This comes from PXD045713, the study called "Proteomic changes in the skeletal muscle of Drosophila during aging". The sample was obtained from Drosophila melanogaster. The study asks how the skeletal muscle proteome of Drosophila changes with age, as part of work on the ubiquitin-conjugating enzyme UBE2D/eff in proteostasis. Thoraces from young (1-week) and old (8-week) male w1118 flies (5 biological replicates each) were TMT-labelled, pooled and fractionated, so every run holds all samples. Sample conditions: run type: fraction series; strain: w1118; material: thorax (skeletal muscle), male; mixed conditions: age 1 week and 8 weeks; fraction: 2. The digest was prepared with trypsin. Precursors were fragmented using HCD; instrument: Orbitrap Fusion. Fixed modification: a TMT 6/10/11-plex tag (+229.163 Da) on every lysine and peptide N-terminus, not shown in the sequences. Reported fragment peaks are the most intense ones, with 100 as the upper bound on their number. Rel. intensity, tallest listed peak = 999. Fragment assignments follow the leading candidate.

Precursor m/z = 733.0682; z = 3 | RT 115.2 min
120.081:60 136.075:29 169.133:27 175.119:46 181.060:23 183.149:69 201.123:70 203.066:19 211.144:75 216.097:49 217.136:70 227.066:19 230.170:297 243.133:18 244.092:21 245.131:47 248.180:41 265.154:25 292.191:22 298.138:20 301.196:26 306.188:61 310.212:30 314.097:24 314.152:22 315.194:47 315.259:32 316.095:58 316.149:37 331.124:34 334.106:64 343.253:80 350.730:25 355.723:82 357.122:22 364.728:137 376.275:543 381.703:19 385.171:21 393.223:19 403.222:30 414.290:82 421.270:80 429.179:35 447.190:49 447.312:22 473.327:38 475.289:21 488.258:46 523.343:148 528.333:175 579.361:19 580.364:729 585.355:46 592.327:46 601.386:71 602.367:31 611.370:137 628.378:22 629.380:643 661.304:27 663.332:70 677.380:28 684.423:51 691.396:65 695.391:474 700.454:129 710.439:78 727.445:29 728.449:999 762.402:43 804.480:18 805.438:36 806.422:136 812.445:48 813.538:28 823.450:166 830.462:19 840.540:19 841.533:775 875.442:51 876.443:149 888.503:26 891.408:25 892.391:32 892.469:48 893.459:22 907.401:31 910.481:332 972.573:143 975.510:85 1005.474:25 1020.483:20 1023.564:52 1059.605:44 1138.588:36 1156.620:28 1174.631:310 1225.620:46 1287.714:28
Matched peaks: 376.275 y1, 523.343 y2, 580.364 y3, 695.391 y4, 823.450 y5, 910.481 y6, 1023.564 y7, 1138.588 y8, 1225.620 y9, 343.253 b1, 414.290 b2, 528.333 b3, 629.380 b4, 728.449 b5, 841.533 b6, 972.573 b7, 1059.605 b8, 1174.631 b9, 1287.714 b10, 677.380 y4-H2O, 805.438 y5-H2O, 806.422 y5-NH3, 403.222 y5-H2O²⁺, 893.459 y6-NH3, 611.370 b4-H2O, 710.439 b5-H2O, 1156.620 b9-H2O, 315.259 a1, 601.386 a4, 700.454 a5, 813.538 a6, 201.123 int TV, 203.066 int SD, 216.097 int NT, 217.136 int LM-CO, 244.092 int QD, 245.131 int LM, 298.138 int SDL-H2O, 316.095 int MSD-H2O, 316.149 int SDL, 331.124 int SQD, 334.106 int MSD, 447.190 int LMSD, 120.081 F immonium, 230.170 cleaved tag
Sequence: LANTVLMSDLSQDGFK 99%
Share of listed intensity explained: 77%; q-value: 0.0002